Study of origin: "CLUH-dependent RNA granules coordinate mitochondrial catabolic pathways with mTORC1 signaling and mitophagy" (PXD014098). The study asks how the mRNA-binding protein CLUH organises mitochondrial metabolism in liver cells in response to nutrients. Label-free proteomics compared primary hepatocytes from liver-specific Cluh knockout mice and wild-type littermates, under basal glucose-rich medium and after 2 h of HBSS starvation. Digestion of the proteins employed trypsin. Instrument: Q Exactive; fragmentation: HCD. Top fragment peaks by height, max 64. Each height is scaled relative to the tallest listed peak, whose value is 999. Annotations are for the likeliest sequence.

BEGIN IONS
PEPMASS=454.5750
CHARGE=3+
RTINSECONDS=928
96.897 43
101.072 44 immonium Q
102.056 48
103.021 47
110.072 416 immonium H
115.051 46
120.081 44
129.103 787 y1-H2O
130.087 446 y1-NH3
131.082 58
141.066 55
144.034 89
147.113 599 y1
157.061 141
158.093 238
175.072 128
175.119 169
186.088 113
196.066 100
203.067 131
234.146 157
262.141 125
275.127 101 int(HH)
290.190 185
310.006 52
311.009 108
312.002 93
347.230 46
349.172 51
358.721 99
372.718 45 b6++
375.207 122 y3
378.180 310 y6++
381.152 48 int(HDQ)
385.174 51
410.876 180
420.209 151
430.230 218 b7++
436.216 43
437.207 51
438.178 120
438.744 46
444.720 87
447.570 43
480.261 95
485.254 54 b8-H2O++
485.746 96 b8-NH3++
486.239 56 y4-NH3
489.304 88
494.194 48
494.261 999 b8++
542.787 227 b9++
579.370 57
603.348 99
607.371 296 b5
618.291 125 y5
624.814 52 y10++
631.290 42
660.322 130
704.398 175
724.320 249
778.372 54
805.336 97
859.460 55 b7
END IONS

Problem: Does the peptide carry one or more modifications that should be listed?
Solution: No, none to report.

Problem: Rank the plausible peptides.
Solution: LSRIHHDQPMK
Posterior probability: 0.99

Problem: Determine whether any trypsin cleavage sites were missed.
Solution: Cleavage did not occur after R3; the total is 1.

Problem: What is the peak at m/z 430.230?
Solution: At m/z 430.230: b7++, corresponding to the first 7 residues (LSRIHHD), charge 2+.

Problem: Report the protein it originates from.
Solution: UDP-glucuronosyltransferase (Ugt2b1, Q8R084), residues 446 to 456.

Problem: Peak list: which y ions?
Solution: y1, y3, y5, y6 and y10.